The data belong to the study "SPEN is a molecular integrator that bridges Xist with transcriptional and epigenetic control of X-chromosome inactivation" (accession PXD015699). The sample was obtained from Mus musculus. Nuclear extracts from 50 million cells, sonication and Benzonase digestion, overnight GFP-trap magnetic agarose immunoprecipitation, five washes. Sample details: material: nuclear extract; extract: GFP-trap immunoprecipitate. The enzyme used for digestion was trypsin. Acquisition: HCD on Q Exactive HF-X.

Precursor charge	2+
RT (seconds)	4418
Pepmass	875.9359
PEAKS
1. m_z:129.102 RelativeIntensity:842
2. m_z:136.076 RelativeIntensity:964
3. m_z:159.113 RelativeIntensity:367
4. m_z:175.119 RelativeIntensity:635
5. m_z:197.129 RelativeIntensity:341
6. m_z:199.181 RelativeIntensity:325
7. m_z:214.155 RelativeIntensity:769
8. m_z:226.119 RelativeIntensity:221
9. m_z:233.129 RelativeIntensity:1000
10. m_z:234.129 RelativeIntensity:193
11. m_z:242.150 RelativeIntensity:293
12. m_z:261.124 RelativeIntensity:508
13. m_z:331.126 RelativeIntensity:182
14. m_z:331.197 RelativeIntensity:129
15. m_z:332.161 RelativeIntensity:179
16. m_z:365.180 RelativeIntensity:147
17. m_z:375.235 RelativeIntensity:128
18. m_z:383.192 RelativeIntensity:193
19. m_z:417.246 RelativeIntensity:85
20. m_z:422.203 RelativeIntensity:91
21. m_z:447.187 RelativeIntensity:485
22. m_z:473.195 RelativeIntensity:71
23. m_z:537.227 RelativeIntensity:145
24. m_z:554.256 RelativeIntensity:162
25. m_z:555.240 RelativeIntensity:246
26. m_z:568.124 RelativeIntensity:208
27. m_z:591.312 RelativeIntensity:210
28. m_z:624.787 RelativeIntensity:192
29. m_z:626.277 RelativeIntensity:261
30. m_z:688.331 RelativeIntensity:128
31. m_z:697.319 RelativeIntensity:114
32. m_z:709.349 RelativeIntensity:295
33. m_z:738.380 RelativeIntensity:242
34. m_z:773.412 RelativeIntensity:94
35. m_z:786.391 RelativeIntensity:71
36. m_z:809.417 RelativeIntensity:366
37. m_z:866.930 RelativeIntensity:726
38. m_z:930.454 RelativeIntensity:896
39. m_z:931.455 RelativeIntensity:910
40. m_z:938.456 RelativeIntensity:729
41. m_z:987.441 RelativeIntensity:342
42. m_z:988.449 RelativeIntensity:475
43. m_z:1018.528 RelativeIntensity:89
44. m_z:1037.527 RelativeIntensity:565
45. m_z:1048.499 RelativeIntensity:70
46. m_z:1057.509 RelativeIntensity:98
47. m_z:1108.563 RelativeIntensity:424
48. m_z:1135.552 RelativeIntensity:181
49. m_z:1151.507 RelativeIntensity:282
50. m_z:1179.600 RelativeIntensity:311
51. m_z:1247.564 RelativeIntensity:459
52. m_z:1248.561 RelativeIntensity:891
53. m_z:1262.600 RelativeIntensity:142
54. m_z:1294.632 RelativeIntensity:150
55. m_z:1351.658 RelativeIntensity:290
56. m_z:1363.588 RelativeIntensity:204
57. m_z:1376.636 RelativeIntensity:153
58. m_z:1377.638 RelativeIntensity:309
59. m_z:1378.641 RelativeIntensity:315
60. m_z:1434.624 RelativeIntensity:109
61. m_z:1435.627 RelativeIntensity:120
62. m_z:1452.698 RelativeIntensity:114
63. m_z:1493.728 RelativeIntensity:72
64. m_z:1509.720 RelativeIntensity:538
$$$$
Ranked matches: {"QIGTGDAAVEAFSELSR": "very strong"}
Mods: none | Calculated mass: 1749.8533 Da | Precursor error: +2.2 ppm | Bonds covered: 13 of 16 | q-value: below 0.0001 | Order not fixed by the main ion series: Q1-I2, S13-E14, L15-S16
Fragment assignments: y1 = 175.119, a2 = 214.155, b2 = 242.150, internal GTGD = 331.126, y3 = 375.235, b4-NH3 = 383.192, b6-H2O = 554.256, b6-NH3 = 555.240, y5 = 591.312, b7-NH3 = 626.277, b8-NH3 = 697.319, y6 = 738.380, y7 = 809.417, prec-H2O++ = 866.930, y8 = 938.456, y9 = 1037.527, y10 = 1108.563, y11 = 1179.600, y12 = 1294.632, y13 = 1351.658, b14 = 1376.636, y14 = 1452.698, y15 = 1509.720
Probable second peptide in the scan: DVRDTTLEPYADPYYDYEIER, 3+, precursor 875.07. Ions: y3 = 417.246, b6 = 688.331, y5 = 709.349, b8 = 930.454, y7 = 987.441, y9 = 1247.564